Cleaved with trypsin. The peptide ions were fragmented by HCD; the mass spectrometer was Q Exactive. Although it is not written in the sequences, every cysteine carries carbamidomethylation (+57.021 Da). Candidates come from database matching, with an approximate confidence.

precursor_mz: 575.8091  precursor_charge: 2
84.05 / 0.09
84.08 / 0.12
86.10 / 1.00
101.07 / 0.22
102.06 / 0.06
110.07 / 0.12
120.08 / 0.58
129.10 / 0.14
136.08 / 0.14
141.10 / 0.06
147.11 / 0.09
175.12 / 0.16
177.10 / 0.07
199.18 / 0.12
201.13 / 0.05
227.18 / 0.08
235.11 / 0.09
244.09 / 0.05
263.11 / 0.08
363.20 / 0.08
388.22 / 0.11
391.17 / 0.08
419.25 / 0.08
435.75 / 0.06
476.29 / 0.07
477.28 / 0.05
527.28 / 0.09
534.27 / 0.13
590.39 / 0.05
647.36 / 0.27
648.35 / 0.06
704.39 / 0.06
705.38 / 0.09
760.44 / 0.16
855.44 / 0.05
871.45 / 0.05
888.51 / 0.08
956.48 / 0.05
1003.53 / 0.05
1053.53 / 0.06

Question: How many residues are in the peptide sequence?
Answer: Peptide length = 9 residues.

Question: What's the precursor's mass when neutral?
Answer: That works out to 1149.604 Da: (m/z − 1.00728) × 2.

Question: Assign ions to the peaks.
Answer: {"175.12": "y1 +R", "419.25": "y3 +ML", "534.27": "y4 +D", "647.36": "y5 +I", "760.44": "y6 +I", "888.51": "y7 +Q", "1003.53": "y8 +D", "263.11": "b2 +FD", "391.17": "b3 +Q", "435.75": "y7-H2O++", "235.11": "a2", "199.18": "int(II-CO)", "227.18": "int(II)", "244.09": "int(DQ)", "84.05": "imm(Q-NH3)", "86.10": "imm(L/I)", "101.07": "imm(Q)", "120.08": "imm(F)"}

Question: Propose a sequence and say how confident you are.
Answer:
#1 FDQIIDMLR	99%

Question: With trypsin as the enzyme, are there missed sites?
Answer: None.

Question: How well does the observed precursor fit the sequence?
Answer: Theoretical m/z = 575.7999, thus error = +16.0 ppm.